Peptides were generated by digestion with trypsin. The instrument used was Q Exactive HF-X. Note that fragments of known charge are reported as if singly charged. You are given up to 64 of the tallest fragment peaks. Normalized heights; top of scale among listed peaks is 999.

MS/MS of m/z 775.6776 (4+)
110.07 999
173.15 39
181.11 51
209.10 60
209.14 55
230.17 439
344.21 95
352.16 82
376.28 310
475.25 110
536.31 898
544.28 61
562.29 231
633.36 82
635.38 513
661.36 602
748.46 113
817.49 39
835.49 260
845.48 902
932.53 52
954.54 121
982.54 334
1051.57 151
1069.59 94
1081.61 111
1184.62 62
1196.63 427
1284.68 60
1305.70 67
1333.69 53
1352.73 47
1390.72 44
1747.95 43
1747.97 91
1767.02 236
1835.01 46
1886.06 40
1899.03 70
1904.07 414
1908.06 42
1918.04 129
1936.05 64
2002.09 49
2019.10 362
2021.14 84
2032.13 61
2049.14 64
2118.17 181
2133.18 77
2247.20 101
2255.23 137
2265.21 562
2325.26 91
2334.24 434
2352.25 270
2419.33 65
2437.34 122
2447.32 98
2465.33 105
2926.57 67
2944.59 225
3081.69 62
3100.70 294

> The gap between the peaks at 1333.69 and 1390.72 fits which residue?
The spacing of 57.03 matches glycine (G), whose residue mass is 57.02.

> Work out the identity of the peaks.
immonium H = 110.07, b6 = 845.48, y2 = 536.31, b4 = 661.36, b17 = 2265.21, y3 = 635.38, cleaved tag = 230.17, b18-H2O = 2334.24, b9 = 1196.63, y13 = 1904.07, y14 = 2019.10, b7 = 982.54, y1 = 376.28, b18 = 2352.25, y5 = 835.49, y12 = 1767.02, b3 = 562.29, y15 = 2118.17, y7 = 1051.57, y16 = 2255.23, b14-H2O = 1918.04, a19 = 2437.34, a7 = 954.54, y4 = 748.46, b8 = 1081.61, b2 = 475.25, b19 = 2465.33, b17-H2O = 2247.20, b19-H2O = 2447.32, b1 = 344.21, b12 = 1747.97, a15 = 2021.14, a4 = 633.36, int. HVD = 352.16, a10 = 1305.70, b14 = 1936.05, b15 = 2049.14, b3-H2O = 544.28, int. AH = 209.10, b10 = 1333.69, int. AH-CO = 181.11, y10 = 1352.73, b13 = 1835.01, b11 = 1390.72, a14 = 1908.06, y13-H2O = 1886.06, y5-H2O = 817.49

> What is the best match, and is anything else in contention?
[TMT6plex]-NMSVIAHVDHGK[TMT6plex]STLTDSLVC[Carbamidomethyl]K[TMT6plex]
Certainty: 99%